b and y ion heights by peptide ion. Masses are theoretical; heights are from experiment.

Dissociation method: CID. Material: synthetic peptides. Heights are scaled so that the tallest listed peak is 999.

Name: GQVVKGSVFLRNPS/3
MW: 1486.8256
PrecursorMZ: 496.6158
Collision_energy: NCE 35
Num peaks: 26
186.087 230 b2
203.103 100 y2
285.156 120 b3
293.669 90 y5++
317.146 30 y3
328.690 20 b7++
367.203 599 y6++
378.224 120 b8++
384.224 70 b4
416.737 120 y7++
451.758 310 b9++
473.247 430 y4
488.764 50 y9++
508.300 70 b10++
512.319 30 b5
552.812 60 y10++
569.341 30 b6
586.331 629 y5
602.346 539 y11++
643.372 589 b12++
651.880 999 y12++
656.373 60 b7
691.899 20 b13++
733.399 300 y6
755.441 340 b8
902.509 70 b9

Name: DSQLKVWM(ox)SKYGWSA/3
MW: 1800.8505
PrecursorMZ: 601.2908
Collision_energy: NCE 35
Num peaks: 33
177.087 47 y2
203.066 82 b2
286.656 12 b5++
331.125 59 b3
336.190 12 b6++
356.177 35 y6++
363.166 35 y3
399.693 82 y7++
420.188 24 y4
429.229 71 b7++
444.209 141 b4
473.210 153 y8++
502.747 165 b8++
546.263 71 b9++
566.250 423 y9++
572.304 517 b5
583.251 976 y5
615.784 59 y10++
671.372 188 b6
679.832 364 y11++
691.842 118 b11++
711.346 106 y6
720.353 94 b12++
736.374 999 y12++
798.378 364 y7
800.403 752 y13++
813.393 646 b13++
843.919 59 y14++
856.909 564 b14++
857.452 681 b7
945.413 59 y8
1004.487 82 b8
1091.519 47 b9

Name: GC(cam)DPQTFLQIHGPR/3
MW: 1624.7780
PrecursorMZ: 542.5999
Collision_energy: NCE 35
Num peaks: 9
218.059 80 b2
329.193 10 y3
333.086 100 b3
410.743 10 y7++
484.277 20 y8++
534.801 30 y9++
598.830 20 y10++
647.357 589 y11++
704.870 999 y12++

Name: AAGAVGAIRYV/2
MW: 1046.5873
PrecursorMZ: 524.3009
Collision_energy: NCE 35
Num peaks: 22
200.103 50 b3
271.140 170 b4
281.150 170 y2
370.208 380 b5
384.230 110 b9++
389.235 40 y7++
424.753 20 y8++
427.230 70 b6
437.251 170 y3
453.264 70 y9++
465.761 290 b10++
488.782 110 y10++
498.267 160 b7
550.335 220 y4
611.351 120 b8
621.372 120 y5
678.393 999 y6
767.452 310 b9
777.462 300 y7
848.499 10 y8
905.520 70 y9
930.516 50 b10